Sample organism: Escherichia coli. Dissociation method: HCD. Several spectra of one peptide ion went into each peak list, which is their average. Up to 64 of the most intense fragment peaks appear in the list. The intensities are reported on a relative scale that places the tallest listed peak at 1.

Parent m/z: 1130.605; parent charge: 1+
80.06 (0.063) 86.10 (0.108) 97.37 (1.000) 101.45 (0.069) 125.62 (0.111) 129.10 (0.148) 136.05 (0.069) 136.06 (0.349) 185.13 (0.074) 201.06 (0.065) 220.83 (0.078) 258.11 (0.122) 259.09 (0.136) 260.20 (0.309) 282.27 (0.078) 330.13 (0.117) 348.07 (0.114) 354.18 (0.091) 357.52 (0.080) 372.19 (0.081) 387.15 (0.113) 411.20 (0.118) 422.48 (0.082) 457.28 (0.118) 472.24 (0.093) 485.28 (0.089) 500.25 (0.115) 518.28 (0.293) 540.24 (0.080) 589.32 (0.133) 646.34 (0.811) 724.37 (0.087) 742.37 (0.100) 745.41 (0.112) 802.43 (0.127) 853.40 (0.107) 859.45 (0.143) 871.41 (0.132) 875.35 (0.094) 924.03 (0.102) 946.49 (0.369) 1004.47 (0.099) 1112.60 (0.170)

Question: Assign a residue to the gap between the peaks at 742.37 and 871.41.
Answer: The residue matching the gap of 129.04 is glutamate (E), residue mass 129.04.

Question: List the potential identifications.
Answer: ALSGGVGAEELK
Estimated confidence: confident

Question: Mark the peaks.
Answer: 260.20 y2 | 518.28 y4 | 589.32 y5 | 646.34 y6 | 745.41 y7 | 802.43 y8 | 859.45 y9 | 946.49 y10 | 185.13 b2 | 485.28 b6 | 742.37 b9 | 871.41 b10 | 129.10 y1-H2O | 724.37 b9-H2O | 853.40 b10-H2O | 457.28 a6 | 1112.60 p-H2O | 258.11 GAE internal | 259.09 EE internal | 330.13 AEE internal | 387.15 GAEE internal | 86.10 imm(L/I)

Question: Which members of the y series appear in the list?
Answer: y2, y4, y5, y6, y7, y8, y9 and y10.